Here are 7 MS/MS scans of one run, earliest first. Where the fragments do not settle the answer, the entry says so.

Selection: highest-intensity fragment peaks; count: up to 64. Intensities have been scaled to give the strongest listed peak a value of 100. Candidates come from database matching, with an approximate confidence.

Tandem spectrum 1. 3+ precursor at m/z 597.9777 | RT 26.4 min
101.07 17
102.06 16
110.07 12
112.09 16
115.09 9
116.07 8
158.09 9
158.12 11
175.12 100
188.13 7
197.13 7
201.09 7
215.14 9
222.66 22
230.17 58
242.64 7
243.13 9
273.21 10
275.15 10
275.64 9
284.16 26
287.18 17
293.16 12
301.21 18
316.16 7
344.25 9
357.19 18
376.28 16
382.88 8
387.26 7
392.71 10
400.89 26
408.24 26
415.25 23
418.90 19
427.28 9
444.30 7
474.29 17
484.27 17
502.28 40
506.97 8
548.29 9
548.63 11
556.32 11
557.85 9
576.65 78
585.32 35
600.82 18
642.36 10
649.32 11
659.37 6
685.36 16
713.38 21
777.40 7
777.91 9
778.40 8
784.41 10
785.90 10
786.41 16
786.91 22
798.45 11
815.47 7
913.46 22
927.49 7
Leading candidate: not identified

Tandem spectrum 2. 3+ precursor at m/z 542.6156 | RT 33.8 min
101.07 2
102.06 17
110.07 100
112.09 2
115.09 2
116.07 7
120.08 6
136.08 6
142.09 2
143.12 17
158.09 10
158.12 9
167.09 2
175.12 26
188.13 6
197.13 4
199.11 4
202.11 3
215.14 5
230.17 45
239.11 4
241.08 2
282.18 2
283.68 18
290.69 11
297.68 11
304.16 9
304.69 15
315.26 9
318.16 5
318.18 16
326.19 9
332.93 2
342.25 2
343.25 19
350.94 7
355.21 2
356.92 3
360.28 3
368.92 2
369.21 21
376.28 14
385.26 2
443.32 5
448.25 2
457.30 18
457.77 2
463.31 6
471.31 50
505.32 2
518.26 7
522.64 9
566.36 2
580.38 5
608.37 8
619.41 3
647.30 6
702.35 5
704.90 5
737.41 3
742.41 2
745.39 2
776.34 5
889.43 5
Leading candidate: (tmt)-IQHELEEAEE(me)R (confidence 30%); (tmt)-LQHELEEAEE(me)R (confidence 30%); (tmt)-IQHELEEAE(me)ER (confidence 25%)
Fragment ions for the leading candidate:
175.12	y1
318.18	y2
518.26	y4
647.30	y5
776.34	y6
889.43	y7
343.25	b1
471.31	b2
608.37	b3
304.69	b3^2+
737.41	b4
369.21	b4^2+
158.09	y1-NH3
315.26	a1
443.32	a2
580.38	a3
101.07	immonium Q
102.06	immonium E
110.07	immonium H
112.09	immonium R-NH3
230.17	cleaved tag

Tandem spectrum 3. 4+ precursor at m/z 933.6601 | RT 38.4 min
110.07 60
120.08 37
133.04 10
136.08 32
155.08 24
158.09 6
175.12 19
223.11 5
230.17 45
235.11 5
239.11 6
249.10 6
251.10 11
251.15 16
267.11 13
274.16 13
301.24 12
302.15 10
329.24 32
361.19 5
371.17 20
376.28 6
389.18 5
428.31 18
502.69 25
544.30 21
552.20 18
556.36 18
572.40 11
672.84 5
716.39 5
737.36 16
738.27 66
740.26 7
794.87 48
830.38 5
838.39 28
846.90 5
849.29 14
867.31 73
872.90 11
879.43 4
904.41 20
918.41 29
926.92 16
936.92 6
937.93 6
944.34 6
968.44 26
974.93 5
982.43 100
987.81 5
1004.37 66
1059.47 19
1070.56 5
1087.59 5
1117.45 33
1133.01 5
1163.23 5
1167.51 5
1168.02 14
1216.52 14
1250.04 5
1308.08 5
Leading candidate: (tmt)-VVQC(cam)SQRPC(cam)EDSC(cam)QPGFSYVLHEGEC(cam)C(cam)GR isolated at M+1 (confidence 99%)
Mods: a TMT 6/10/11-plex tag on the N-terminus, carbamidomethylation on C4, carbamidomethylation on C9, carbamidomethylation on C13, carbamidomethylation on C26 and carbamidomethylation on C27; Molecular formula: C149[13C]4H237N46[15N]O52S5; Intensity explained: 84%; Backbone bonds with an ion: 20 of 28; Source protein: von Willebrand factor (Vwf, Q8CIZ8); Taxon: Mus musculus
Fragment ions:
175.12	y1
552.20	y4
738.27	y6
867.31	y7
1004.37	y8
502.69	y8^2+
1117.45	y9
1216.52	y10
329.24	b1
428.31	b2
556.36	b3
716.39	b4
1087.59	b7
544.30	b7^2+
672.84	b9^2+
737.36	b10^2+
794.87	b11^2+
838.39	b12^2+
918.41	b13^2+
982.43	b14^2+
1059.47	b16^2+
1133.01	b17^2+
158.09	y1-NH3
849.29	y7-H2O
1070.56	b7-NH3
1167.51	b18-H2O^2+
1168.02	b18-NH3^2+
301.24	a1
155.08	PG internal
223.11	SY-CO internal
235.11	FS internal
239.11	HE-CO internal
249.10	HE-H2O internal
251.10	SY internal
251.15	LH internal
267.11	HE internal
302.15	PGF internal
389.18	PGFS internal
110.07	immonium H
120.08	immonium F
133.04	immonium C(cam)
136.08	immonium Y
230.17	cleaved tag

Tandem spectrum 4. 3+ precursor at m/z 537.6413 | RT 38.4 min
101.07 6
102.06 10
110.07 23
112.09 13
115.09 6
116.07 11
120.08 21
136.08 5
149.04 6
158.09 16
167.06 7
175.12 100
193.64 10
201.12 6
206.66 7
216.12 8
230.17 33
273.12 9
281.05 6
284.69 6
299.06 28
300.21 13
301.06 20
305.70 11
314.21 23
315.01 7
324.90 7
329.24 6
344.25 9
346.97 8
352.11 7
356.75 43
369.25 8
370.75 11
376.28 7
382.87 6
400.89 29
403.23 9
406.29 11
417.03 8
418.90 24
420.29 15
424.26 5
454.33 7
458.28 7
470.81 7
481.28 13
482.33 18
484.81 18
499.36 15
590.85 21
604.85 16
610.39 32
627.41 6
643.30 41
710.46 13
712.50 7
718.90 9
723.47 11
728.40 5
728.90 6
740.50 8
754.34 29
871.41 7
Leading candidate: (tmt)-RIQLVEE(-h2o)ELDR (confidence 45%); (tmt)-RIQLVEEE(-h2o)LDR (confidence 45%)
Positional isomers that this scan does not fully resolve.
Fragment ions for the leading candidate:
175.12	y1
403.23	y3
643.30	y5
871.41	y7
193.64	b1^2+
499.36	b2
627.41	b3
314.21	b3^2+
740.50	b4
370.75	b4^2+
420.29	b5^2+
484.81	b6^2+
604.85	b8^2+
718.90	b10^2+
158.09	y1-NH3
273.12	y2-NH3
754.34	y6-H2O
482.33	b2-NH3
610.39	b3-NH3
305.70	b3-NH3^2+
723.47	b4-NH3
712.50	a4
101.07	immonium Q
102.06	immonium E
112.09	immonium R-NH3
230.17	cleaved tag

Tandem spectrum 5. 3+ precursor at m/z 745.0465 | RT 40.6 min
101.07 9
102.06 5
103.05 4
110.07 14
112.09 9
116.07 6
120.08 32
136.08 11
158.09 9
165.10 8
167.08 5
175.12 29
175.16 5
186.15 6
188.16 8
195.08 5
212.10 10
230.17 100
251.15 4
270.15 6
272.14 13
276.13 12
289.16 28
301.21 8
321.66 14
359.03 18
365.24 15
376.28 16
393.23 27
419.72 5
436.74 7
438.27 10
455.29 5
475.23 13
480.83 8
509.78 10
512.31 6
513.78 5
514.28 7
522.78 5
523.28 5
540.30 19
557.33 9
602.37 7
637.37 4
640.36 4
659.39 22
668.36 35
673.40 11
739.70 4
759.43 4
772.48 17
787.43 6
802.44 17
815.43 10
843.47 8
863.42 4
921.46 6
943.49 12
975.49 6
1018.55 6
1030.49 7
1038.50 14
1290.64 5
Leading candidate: (tmt)-YFQFQE(me)EGK(tmt)EGENR (confidence 45%); (tmt)-YFQFQEE(me)GK(tmt)EGENR (confidence 45%)
Positional isomers that this scan does not fully resolve.
Source protein: Actin-related protein 2/3 complex subunit 2 (Arpc2, Q9CVB6); Taxon: Mus musculus
Fragment ions for the leading candidate:
175.12	y1
289.16	y2
475.23	y4
1018.55	y7
509.78	y7^2+
393.23	b1
540.30	b2
668.36	b3
815.43	b4
943.49	b5
158.09	y1-NH3
272.14	y2-NH3
365.24	a1
512.31	a2
640.36	a3
787.43	a4
101.07	immonium Q
102.06	immonium E
112.09	immonium R-NH3
120.08	immonium F
136.08	immonium Y
230.17	cleaved tag

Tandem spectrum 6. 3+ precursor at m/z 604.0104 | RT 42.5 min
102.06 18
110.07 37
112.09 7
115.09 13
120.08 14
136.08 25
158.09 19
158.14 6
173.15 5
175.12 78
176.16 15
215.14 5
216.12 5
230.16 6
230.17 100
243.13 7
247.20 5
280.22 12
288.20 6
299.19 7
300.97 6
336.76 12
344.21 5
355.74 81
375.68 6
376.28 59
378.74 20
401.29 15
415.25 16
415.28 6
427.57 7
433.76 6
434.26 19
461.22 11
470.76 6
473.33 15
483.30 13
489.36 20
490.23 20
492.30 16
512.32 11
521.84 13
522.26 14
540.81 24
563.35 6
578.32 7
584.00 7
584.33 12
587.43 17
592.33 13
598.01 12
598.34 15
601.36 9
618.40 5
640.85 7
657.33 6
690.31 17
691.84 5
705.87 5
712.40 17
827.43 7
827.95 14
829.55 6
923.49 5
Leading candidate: (tmt)-K(tmt)LEVNEAELLR and a calcium ion in place of two protons (+37.947 Da), position not fixed by the fragments (confidence 90%)
Source protein: Caveolae-associated protein 1 (Cavin1, O54724); Taxon: Mus musculus
Fragment ions:
175.12	y1
288.20	y2
401.29	y3
601.36	y5
587.43	b1
829.55	b3
415.28	b3^2+
521.84	b5^2+
640.85	b7^2+
158.09	y1-NH3
512.32	y4-H2O
584.33	y5-NH3
375.68	y6-H2O^2+
598.01	parent-H2O^3+
598.34	parent-NH3^3+
102.06	immonium E
112.09	immonium R-NH3
230.17	cleaved tag

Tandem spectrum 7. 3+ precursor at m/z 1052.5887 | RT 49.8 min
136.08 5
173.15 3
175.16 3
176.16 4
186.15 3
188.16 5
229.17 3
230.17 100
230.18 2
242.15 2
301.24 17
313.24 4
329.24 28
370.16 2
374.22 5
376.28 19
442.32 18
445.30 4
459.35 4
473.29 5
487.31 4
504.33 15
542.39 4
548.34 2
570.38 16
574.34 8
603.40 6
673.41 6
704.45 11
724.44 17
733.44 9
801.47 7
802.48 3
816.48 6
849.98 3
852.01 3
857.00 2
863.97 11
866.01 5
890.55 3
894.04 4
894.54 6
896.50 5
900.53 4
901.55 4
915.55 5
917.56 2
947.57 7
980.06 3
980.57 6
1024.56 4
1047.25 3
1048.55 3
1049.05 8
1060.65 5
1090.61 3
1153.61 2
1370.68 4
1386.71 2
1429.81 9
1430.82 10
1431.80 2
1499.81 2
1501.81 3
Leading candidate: (tmt)-VLQYYQESEK(tmt)PE(me)ELGSVTVQK(tmt) (confidence 45%); (tmt)-VLQYYQESEK(tmt)PEE(me)LGSVTVQK(tmt) (confidence 45%)
Positional isomers that this scan does not fully resolve.
Source protein: Mitochondrial carrier homolog 2 (Mtch2, Q791V5); Taxon: Mus musculus
Fragment ions for the leading candidate:
376.28	y1
504.33	y2
603.40	y3
704.45	y4
890.55	y6
947.57	y7
1060.65	y8
1429.81	y11
894.04	y12^2+
329.24	b1
442.32	b2
570.38	b3
733.44	b4
896.50	b5
1024.56	b6
1153.61	b7
863.97	b10^2+
1048.55	b13^2+
487.31	y2-NH3
301.24	a1
542.39	a3
242.15	LQ internal
370.16	PE(me)E internal
574.34	SEK(tmt) internal
136.08	immonium Y
230.17	cleaved tag
894.54	y12^2+ M+1
1049.05	b13^2+ M+1
1430.82	y11 M+1

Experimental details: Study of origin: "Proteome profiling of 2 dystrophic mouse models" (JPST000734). Sample source (organism): Mus musculus. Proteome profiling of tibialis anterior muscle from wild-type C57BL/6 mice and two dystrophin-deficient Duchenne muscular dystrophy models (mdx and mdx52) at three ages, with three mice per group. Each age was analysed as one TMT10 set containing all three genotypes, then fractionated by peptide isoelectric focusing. For digestion, trypsin was used. MS instrument: Q Exactive | fragmentation: HCD.